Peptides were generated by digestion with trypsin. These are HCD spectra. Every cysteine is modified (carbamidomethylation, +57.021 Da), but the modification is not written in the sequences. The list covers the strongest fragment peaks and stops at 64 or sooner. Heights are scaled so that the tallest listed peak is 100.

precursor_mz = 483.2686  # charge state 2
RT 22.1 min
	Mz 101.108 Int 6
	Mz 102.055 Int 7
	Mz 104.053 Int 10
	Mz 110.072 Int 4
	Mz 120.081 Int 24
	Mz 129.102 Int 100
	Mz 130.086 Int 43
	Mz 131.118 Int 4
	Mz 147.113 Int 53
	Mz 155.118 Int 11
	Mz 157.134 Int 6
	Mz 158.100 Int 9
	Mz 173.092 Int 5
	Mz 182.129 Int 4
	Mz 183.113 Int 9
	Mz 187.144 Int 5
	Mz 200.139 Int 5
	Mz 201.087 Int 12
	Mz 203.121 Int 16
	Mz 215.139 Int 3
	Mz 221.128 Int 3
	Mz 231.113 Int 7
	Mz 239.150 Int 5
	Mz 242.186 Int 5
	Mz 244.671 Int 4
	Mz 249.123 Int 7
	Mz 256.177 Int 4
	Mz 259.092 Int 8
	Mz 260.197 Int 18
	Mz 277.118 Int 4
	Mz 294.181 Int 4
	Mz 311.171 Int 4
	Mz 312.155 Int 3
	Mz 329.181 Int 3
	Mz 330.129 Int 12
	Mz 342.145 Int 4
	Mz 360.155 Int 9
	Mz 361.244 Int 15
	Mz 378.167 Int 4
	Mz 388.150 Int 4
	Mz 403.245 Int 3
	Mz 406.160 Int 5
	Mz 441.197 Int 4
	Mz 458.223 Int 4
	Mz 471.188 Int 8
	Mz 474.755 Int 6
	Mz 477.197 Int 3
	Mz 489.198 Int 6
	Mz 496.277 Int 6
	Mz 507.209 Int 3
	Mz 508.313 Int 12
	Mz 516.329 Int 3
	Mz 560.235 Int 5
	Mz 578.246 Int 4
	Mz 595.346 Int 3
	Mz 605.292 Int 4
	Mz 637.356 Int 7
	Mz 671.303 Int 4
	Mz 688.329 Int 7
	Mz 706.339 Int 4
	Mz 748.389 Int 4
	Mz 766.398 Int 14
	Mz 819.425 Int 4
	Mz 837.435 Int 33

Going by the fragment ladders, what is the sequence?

Precursor neutral mass is 964.523 Da (m/z 483.2686, charge state 2+).

Reading the y ions from the C-terminus, with water plus a proton (19.018) as the start:
y1 147.113: +128.095 = K
y2 260.197: +113.084 = L/I
y3 361.244: +101.047 = T
y4 508.313: +147.069 = F
y5 637.356: +129.043 = E
y6 766.398: +129.042 = E
y7 837.435: +71.037 = A
From the final y ion to the whole peptide (MH+): 128.09 = K

Start at 1.007 (a proton) and follow the b series from the N-terminus:
b2 200.139: +199.132 = a mass that would fit A + K
b3 329.181: +129.042 = E
b4 458.223: +129.042 = E
b5 605.292: +147.069 = F
b6 706.339: +101.047 = T
b7 819.425: +113.086 = L/I
The whole peptide (MH+ - H2O) lies 128.09 above the last b ion, matching K

Answer: the peptide is KAEEFTLK, with calculated mass 964.523 Da. The ladders do not distinguish L from I.

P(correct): 99%
Annotated peaks:
ion	m/z
a(1)	101.108
imm. E	102.055
imm. F	120.081
y(1)-H2O	129.102
y(1)-NH3	130.086
y(1)	147.113
internal-AE-CO	173.092
b(2)-H2O	182.129
b(2)-NH3	183.113
internal-TL-CO	187.144
b(2)	200.139
internal-AE	201.087
internal-TL	215.139
internal-FT-CO	221.128
internal-FT-H2O	231.113
y(2)-H2O	242.186
internal-FT	249.123
internal-EE	259.092
y(2)	260.197
internal-EF	277.118
b(3)-H2O	311.171
b(3)-NH3	312.155
b(3)	329.181
internal-AEE	330.129
internal-EFT-H2O	360.155
y(3)	361.244
internal-EFT	378.167
internal-EEF-H2O	388.150
internal-EEF	406.160
b(4)-NH3	441.197
b(4)	458.223
prec-NH3++	474.755
internal-AEEF	477.197
internal-EEFT	507.209
y(4)	508.313
b(5)	605.292
y(5)	637.356
b(6)-H2O	688.329
b(6)	706.339
y(6)-H2O	748.389
y(6)	766.398
b(7)	819.425
y(7)	837.435